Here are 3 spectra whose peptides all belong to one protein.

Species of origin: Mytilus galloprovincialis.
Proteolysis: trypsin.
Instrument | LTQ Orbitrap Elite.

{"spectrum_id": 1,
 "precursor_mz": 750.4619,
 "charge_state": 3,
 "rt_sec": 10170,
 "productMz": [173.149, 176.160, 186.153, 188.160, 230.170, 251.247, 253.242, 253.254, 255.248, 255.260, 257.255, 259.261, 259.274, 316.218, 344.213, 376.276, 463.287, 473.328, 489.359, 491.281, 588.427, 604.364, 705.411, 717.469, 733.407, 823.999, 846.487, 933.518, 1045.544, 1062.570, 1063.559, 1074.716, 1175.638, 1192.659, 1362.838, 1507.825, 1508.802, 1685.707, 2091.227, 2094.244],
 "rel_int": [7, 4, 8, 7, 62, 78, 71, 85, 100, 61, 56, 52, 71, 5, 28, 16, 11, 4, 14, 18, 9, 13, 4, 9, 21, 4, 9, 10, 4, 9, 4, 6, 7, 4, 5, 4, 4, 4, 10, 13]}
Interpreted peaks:
ion	m/z
y1	376.276
y2	489.359
y3	588.427
y4	717.469
b1	344.213
b2	491.281
b3	604.364
b4	733.407
b5	846.487
b6	933.518
b7	1062.570
b8	1175.638
b7-NH3	1045.544
a1	316.218
a2	463.287
a4	705.411
intact tag	230.170
Top hit: [+229.1629]-NFLELSELK[+229.1629]EVLK[+229.1629] [confident]

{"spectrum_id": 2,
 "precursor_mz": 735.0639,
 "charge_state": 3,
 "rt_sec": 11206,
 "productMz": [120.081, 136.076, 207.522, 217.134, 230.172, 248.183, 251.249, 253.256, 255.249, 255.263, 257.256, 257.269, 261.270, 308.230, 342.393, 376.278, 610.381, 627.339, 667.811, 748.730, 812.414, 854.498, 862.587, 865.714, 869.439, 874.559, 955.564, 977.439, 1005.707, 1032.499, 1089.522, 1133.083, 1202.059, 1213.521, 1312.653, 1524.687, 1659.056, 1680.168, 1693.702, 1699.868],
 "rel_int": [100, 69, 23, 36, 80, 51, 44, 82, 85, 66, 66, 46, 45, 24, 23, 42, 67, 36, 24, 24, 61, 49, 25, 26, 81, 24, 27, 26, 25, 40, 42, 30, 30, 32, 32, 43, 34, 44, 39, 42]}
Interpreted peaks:
ion	m/z
y1	376.278
y3	610.381
y5	854.498
b3	627.339
b5	812.414
b6	869.439
b7	1032.499
b8	1089.522
immonium F	120.081
immonium Y	136.076
intact tag	230.172
Top hit: [+229.1629]-FYSGQGYGFIPFSFK[+229.1629] [confident]

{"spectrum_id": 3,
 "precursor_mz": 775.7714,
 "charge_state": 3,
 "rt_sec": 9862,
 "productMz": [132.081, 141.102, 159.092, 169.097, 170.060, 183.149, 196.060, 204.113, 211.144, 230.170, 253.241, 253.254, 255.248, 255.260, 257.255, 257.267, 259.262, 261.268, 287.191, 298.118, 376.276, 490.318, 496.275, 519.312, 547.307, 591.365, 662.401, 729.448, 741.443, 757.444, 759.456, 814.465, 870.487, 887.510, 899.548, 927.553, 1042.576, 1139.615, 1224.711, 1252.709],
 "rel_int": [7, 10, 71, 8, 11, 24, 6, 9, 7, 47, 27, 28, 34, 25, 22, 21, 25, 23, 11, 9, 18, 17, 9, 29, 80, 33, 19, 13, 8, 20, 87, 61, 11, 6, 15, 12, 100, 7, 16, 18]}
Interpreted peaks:
ion	m/z
y1	376.276
y2	490.318
y3	591.365
y4	662.401
y5	759.456
y6	887.510
b1	287.191
b3	547.307
b5	757.444
b6	814.465
b7	927.553
b8	1042.576
b10	1252.709
y5-H2O	741.443
y6-NH3	870.487
a3	519.312
a5	729.448
a7	899.548
a10	1224.711
int PA-CO	141.102
int PA	169.097
int PL-CO	183.149
int PL	211.144
int PLGLD	496.275
immonium W	159.092
intact tag	230.170
Top hit: [+229.1629]-GPYPLGLDPIWQPATNK[+229.1629] [confident]

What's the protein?
V-type proton ATPase subunit a (MGAL_10B027985, A0A8B6DAR5).

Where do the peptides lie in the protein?
NFLELSELKEVLK (122-134), GPYPLGLDPIWQPATNK (508-524), FYSGQGYGFIPFSFK (862-876).

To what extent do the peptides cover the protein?
Of 885 residues, they cover 45 (5%).